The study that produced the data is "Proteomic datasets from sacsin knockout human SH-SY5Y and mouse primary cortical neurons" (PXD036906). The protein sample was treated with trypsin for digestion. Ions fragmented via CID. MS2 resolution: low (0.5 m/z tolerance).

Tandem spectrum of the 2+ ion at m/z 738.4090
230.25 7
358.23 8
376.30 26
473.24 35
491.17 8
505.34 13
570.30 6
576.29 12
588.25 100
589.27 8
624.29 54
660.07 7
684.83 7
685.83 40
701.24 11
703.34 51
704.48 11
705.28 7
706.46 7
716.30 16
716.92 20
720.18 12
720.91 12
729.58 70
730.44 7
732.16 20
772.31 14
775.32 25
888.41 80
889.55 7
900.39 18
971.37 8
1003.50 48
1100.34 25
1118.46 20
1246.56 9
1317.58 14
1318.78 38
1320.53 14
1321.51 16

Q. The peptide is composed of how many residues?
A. 9 residues in total.

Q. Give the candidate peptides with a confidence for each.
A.
#1 [+229.1629]-QDDIAQAEK[+229.1629] (firm)

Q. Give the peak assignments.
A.
* 376.30 = y1
* 473.24 = b2
* 505.34 = y2
* 570.30 = b3-H2O
* 576.29 = y3
* 588.25 = b3
* 589.27 = b3 isotope
* 701.24 = b4
* 729.58 = p-H2O²⁺
* 772.31 = b5
* 775.32 = y5
* 888.41 = y6
* 889.55 = y6 isotope
* 900.39 = b6
* 971.37 = b7
* 1003.50 = y7
* 1100.34 = b8
* 1118.46 = y8

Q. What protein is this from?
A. OTU domain-containing protein 7A (Otud7a, Q8R554), residues 106 to 114.

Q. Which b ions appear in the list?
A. b2, b3, b4, b5, b6, b7 and b8.

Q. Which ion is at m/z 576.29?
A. m/z 576.29 = y3; the last 3 residues (AEK), charge 1+.